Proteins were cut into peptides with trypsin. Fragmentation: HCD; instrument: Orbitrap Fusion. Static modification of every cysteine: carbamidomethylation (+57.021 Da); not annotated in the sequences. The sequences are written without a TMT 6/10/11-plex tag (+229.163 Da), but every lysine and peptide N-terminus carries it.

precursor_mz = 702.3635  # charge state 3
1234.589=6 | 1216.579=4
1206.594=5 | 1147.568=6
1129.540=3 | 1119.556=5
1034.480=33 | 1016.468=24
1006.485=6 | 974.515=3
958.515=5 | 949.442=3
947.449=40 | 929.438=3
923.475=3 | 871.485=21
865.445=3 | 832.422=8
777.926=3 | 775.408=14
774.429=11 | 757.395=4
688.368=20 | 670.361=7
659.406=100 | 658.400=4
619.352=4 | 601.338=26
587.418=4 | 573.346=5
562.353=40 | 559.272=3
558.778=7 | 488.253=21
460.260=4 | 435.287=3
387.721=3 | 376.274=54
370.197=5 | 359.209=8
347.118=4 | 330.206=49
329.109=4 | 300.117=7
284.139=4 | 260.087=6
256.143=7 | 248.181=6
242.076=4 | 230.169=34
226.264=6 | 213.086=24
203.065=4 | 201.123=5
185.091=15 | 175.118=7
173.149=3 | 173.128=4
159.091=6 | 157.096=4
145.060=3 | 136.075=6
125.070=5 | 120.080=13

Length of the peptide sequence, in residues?
15 residues long.

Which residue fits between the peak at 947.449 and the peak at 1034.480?
A residue mass of 87.032, that of serine (S), matches the observed gap of 87.031.

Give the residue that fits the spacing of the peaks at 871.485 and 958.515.
That is a gap of 87.030, so it matches serine (S) (residue mass 87.032).

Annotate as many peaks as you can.
145.060 internal SG; 157.096 internal SP-28; 159.091 immonium W; 173.128 internal LS-28; 185.091 internal SP; 201.123 internal LS; 203.065 internal DS; 213.086 internal PD; 230.169 cleaved tag; 242.076 internal SGD-18; 256.143 internal PW-28; 260.087 internal SGD; 284.139 internal PW; 300.117 internal SPD; 330.206 y3^2; 347.118 internal SSGD; 359.209 b1; 376.274 y1; 387.721 y4^2; 460.260 a2; 488.253 b2; 562.353 y2; 573.346 a3; 601.338 b3; 659.406 y3; 670.361 b4-18; 688.368 b4; 757.395 b5-18; 774.429 y4; 775.408 b5; 832.422 b6; 871.485 y5; 929.438 b7-18; 947.449 b7; 958.515 y6; 1006.485 a8; 1016.468 b8-18; 1034.480 b8; 1147.568 b9; 1206.594 a10; 1216.579 b10-18; 1234.589 b10

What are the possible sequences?
EELSSGDSLSPDPWK
Match confidence: 99%

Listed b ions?
b1, b2, b3, b4, b5, b6, b7, b8, b9 and b10.